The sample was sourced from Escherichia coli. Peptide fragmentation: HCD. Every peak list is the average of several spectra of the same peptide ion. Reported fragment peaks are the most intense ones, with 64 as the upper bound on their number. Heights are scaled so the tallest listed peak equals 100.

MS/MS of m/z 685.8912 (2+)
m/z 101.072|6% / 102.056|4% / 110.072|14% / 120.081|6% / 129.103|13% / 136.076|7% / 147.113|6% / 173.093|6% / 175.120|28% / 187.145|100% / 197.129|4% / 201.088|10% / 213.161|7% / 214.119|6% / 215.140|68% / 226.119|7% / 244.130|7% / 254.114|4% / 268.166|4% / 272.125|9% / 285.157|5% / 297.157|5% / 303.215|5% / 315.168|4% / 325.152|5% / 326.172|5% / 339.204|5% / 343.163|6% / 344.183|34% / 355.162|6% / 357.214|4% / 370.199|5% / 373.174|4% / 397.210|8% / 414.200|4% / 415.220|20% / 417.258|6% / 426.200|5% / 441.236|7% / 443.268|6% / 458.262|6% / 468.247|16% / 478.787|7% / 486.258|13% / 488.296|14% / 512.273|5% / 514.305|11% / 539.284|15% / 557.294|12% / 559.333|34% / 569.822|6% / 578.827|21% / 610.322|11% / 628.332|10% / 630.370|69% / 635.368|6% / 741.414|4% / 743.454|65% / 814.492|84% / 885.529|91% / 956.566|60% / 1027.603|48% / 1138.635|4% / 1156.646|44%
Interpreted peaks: y1+ +R at 175.12, y2+ +K at 303.22, y3+ +N at 417.26, y4+ +A at 488.30, y5+ +A at 559.33, y6+ +A at 630.37, y7+ +L at 743.45, y8+ +A at 814.49, y9+ +A at 885.53, y9++ at 443.27, y10+ +A at 956.57, y10++ at 478.79, y11+ +A at 1027.60, y11++ at 514.31, y12+ +E at 1156.65, y12++ at 578.83, y13++ +L at 635.37, b2+ +TL at 215.14, b3+ +E at 344.18, b4+ +A at 415.22, b5+ +A at 486.26, b6+ +A at 557.29, b7+ +A at 628.33, b8+ +L at 741.41, y12-H2O+ at 1138.64, y12-H2O++ at 569.82, b2-H2O+ at 197.13, b3-H2O+ at 326.17, b4-H2O+ at 397.21, b5-H2O+ at 468.25, b6-H2O+ at 539.28, b7-H2O+ at 610.32, a2+ at 187.15, a5+ at 458.26, int. EA-CO at 173.09, int. EA at 201.09, int. AAA at 214.12, int. EAA-H2O at 254.11, int. EAA at 272.13, int. AAAA at 285.16, int. EAAA at 343.16, imm E at 102.06
Peptide matches: {"TLEAAAALAAANKR": "near certain, 99%"}
Modified residues: none
Calculated mass: 1369.7678 Da
Share of listed intensity explained: 88%
Cleavages seen: 13 of 13